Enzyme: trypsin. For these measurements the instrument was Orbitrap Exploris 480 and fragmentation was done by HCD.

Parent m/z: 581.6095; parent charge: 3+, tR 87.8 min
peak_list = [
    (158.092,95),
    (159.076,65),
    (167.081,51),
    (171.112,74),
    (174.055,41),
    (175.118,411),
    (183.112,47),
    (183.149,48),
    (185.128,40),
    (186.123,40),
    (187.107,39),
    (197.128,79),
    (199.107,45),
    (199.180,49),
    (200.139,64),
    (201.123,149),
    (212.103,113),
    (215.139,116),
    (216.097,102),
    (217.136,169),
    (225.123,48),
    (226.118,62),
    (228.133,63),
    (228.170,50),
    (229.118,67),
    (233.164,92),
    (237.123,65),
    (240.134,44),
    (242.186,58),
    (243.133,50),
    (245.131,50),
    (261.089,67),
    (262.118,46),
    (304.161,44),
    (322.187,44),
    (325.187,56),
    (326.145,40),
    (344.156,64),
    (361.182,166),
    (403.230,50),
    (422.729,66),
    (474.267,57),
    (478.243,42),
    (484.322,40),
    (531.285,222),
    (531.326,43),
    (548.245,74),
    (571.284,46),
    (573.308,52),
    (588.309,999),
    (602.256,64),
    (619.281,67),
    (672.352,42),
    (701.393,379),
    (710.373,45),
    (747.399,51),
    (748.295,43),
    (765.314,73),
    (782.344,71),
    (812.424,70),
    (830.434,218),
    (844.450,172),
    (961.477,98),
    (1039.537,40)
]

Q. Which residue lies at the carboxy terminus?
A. Arginine (R).

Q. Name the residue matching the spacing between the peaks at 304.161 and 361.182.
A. The spacing of 57.021 matches glycine (G), whose residue mass is 57.021.

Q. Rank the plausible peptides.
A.
- TNFNAAYMELGGLGER [99%]

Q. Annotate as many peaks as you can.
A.
y1-NH3 158.092
internal LG 171.112
y1 175.118
internal EL-CO 215.139
b2 216.097
internal EL-H2O 225.123
internal LGG 228.133
internal EL 243.133
internal ME 261.089
internal NF 262.118
y2 304.161
y3-NH3 344.156
y3 361.182
y4 474.267
y5 531.285
b5 548.245
y6-NH3 571.284
y6 588.309
b6-NH3 602.256
b6 619.281
y7 701.393
b7-NH3 765.314
b7 782.344
y8-H2O 812.424
y8 830.434
y9 961.477

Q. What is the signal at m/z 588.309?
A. The ion y6 accounts for m/z 588.309: the last 6 residues (GGLGER), charge 1+.